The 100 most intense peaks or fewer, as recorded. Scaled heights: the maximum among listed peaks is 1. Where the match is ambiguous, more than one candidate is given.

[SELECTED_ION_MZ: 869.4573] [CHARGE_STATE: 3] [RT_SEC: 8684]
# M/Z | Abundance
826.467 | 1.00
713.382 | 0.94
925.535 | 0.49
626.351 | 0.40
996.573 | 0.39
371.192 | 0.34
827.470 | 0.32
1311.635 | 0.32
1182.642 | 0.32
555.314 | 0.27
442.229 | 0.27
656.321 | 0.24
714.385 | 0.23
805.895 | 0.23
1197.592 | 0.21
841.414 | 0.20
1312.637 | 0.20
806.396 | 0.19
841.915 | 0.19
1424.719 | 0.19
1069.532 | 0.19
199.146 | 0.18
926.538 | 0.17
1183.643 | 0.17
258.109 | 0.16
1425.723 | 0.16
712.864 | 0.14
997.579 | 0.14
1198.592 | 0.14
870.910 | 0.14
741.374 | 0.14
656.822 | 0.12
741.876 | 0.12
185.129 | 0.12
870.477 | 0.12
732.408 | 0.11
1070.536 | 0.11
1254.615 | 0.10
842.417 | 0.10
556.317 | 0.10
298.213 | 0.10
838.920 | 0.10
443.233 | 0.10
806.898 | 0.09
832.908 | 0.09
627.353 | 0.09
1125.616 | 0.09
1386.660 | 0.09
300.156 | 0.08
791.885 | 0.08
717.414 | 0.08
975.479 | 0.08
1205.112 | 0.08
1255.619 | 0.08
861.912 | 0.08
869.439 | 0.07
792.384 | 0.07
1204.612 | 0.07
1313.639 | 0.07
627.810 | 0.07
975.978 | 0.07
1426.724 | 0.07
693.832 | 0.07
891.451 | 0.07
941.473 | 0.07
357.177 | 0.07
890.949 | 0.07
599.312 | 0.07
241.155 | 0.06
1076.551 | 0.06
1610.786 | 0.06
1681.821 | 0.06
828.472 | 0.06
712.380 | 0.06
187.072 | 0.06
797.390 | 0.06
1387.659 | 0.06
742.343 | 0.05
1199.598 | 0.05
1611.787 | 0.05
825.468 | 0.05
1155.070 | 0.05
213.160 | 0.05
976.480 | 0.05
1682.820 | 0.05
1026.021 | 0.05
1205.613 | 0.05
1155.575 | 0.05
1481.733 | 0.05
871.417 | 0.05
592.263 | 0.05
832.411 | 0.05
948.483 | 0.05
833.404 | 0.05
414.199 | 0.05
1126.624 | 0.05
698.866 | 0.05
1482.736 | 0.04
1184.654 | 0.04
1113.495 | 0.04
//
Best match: VVVVEDHYQQGGLGEAVLSALAGER(+10.01), probability 99%
Molecular formula: C107[13C]6H182N28[15N]4O38 | Theoretical neutral mass: 2605.3375 Da | Share of listed intensity explained: 86% | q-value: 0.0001 | Source protein: transketolase (Tkt, Q9VHN7) | Residues: 560-584 | Taxon: Drosophila melanogaster | Measured neutral mass: 2605.350 Da | Order not fixed by the main ion series: V4-Y8, G23-E24
Peak identities: [(185.129, "y1"), (187.072, "int GE"), (199.146, "b2"), (213.160, "int VL"), (258.109, "int GEA"), (298.213, "b3"), (300.156, "int LGE"), (357.177, "int GLGE"), (371.192, "y3"), (442.229, "y4"), (443.233, "y4+i"), (555.314, "y5"), (556.317, "y5+i"), (626.351, "y6"), (627.353, "y6+i"), (627.810, "b11(2+)"), (656.321, "b12(2+)"), (656.822, "b12(2+)+i"), (712.864, "b13(2+)"), (713.382, "y7"), (714.385, "y7+i"), (741.374, "b14(2+)"), (741.876, "b14(2+)+i"), (797.390, "b15-17(2+)"), (805.895, "b15(2+)"), (806.396, "b15(2+)+i"), (806.898, "b15(2+)+2i"), (826.467, "y8"), (827.470, "y8+i"), (828.472, "y8+2i"), (832.411, "b16-18(2+)"), (832.908, "b16-17(2+)"), (833.404, "b16-17(2+)+i"), (841.414, "b16(2+)"), (841.915, "b16(2+)+i"), (842.417, "b16(2+)+2i"), (890.949, "b17(2+)"), (891.451, "b17(2+)+i"), (925.535, "y9"), (926.538, "y9+i"), (941.473, "b8"), (996.573, "y10"), (997.579, "y10+i"), (1069.532, "b9"), (1070.536, "b9+i"), (1125.616, "y11"), (1126.624, "y11+i"), (1155.070, "y22(2+)"), (1155.575, "y22(2+)+i"), (1182.642, "y12"), (1183.643, "y12+i"), (1184.654, "y12+2i"), (1197.592, "b10"), (1198.592, "b10+i"), (1199.598, "b10+2i"), (1204.612, "y23(2+)"), (1205.112, "y23(2+)+i"), (1205.613, "y23(2+)+2i"), (1254.615, "b11"), (1255.619, "b11+i"), (1311.635, "b12"), (1312.637, "b12+i"), (1313.639, "b12+2i"), (1424.719, "b13"), (1425.723, "b13+i"), (1426.724, "b13+2i"), (1481.733, "b14"), (1482.736, "b14+i"), (1610.786, "b15"), (1611.787, "b15+i"), (1681.821, "b16"), (1682.820, "b16+i")]

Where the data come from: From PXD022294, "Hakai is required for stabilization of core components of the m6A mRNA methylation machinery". Species: Drosophila melanogaster. The sample: strain: S2R+; material: cells; silac mix: Hakai knockdown (heavy) vs lacZ control knockdown (light), forward. Digested with trypsin. Acquisition: HCD on Q Exactive Plus.